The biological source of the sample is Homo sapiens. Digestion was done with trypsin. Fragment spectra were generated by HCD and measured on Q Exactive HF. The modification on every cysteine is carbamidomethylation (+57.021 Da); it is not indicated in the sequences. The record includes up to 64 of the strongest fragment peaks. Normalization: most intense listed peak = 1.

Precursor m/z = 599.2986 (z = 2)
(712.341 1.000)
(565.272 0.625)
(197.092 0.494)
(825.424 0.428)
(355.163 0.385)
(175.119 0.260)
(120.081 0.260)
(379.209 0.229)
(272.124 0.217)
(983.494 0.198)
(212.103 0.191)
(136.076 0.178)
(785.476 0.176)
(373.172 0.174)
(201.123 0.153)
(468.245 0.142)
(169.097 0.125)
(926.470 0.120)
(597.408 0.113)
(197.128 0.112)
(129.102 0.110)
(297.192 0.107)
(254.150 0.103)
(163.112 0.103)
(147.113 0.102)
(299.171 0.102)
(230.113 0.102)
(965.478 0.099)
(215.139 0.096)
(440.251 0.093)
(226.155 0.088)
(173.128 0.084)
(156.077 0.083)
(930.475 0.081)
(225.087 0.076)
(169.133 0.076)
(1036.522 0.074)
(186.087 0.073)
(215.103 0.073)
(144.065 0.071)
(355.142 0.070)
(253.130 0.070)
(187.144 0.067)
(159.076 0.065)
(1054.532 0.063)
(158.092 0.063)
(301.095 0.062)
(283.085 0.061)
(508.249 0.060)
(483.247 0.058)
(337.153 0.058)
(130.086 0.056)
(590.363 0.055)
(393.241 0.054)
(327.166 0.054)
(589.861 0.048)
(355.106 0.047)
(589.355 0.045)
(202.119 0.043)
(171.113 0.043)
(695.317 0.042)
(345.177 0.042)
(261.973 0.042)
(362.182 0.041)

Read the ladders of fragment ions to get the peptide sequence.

The precursor appears at m/z 599.2986 with charge 2+; its neutral mass is 1196.583 Da.

Here is the y series, read from the C-terminus and starting from water plus a proton (19.018):
y1 175.119: +156.101 = R
y3 379.209: +204.090 = a gap that could be F + G
y4 508.249: +129.040 = E
y5 565.272: +57.023 = G
y6 712.341: +147.069 = F
y7 825.424: +113.083 = L/I
y8 926.470: +101.046 = T
y9 983.494: +57.024 = G
y10 1054.532: +71.038 = A
Difference between MH+ and the last y ion: 143.06 = T with the terminal +42.01

b series, N-terminal residue first, counted from a proton (1.007):
b1 144.065: +143.058 = T with the terminal +42.01
b2 215.103: +71.038 = A
b3 272.124: +57.021 = G
b4 373.172: +101.048 = T

Together the steps give (+42.01)-TAGTLFGE<204.090>R, with each open stretch written as its mass. L stands for leucine or isoleucine, which have the same mass.

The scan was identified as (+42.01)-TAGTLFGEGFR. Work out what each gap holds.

GF accounts for the 204.090 gap (calc. 204.090).
The peptide's calculated mass is 1196.583 Da.

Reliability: 90%
Interpreted peaks: {"F immonium": 120.08, "b1+": 144.07, "y1-NH3+": 158.09, "internal-GT": 159.08, "y1+": 175.12, "internal-TL-CO": 187.14, "b2-H2O+": 197.09, "internal-TL-H2O": 197.13, "internal-AGT-H2O": 212.10, "b2+": 215.10, "internal-TL": 215.14, "internal-AGT": 230.11, "b3+": 272.12, "a4+": 345.18, "b4-H2O+": 355.16, "y3-NH3+": 362.18, "b4+": 373.17, "y3+": 379.21, "b5-H2O+": 468.25, "y9-H2O++": 483.25, "y4+": 508.25, "y5+": 565.27, "y6-NH3+": 695.32, "y6+": 712.34, "y7+": 825.42, "y8+": 926.47, "y9-H2O+": 965.48, "y9+": 983.49, "y10-H2O+": 1036.52, "y10+": 1054.53}